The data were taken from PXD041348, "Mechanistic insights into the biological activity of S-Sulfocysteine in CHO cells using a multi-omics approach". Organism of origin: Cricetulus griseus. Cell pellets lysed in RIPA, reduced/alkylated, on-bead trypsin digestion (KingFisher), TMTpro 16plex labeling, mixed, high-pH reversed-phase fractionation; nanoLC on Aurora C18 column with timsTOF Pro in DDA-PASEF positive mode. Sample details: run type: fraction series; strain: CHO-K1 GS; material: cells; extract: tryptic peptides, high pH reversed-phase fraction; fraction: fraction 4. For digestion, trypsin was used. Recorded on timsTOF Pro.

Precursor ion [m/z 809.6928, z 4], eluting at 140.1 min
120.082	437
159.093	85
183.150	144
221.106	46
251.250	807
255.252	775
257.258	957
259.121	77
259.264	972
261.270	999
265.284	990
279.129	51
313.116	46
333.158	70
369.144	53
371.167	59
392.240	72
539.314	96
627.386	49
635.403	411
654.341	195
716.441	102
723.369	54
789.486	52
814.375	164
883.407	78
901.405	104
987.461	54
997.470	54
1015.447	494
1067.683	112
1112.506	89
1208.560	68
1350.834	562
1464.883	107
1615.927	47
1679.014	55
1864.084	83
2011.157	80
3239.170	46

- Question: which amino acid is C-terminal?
  Lysine [K].

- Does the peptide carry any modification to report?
  Yes. On the peptide: a TMTpro tag on the N-terminus, carbamidomethylation on C4, a TMTpro tag on K17 and a TMTpro tag on K20.

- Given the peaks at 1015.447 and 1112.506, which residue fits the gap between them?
  Gap: 97.059 | Match: proline (P) | Residue mass: 97.053

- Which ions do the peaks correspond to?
  635.403  y3
1350.834  y6
1464.883  y7
789.486  y8²⁺
1679.014  y9
1864.084  y11
2011.157  y12
539.314  b2
654.341  b3
814.375  b4
901.405  b5
1015.447  b6
1112.506  b7
1208.560  b8-NH3
333.158  int FGQ
716.441  int PWK[+304.2071]
120.082  Imm-F
159.093  Imm-W

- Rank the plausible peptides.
  [+304.2071]-SFDC[+57.0215]SNPLFGQTLNPWK[+304.2071]PSK[+304.2071]
Chance of being right: 99%
Next best: none close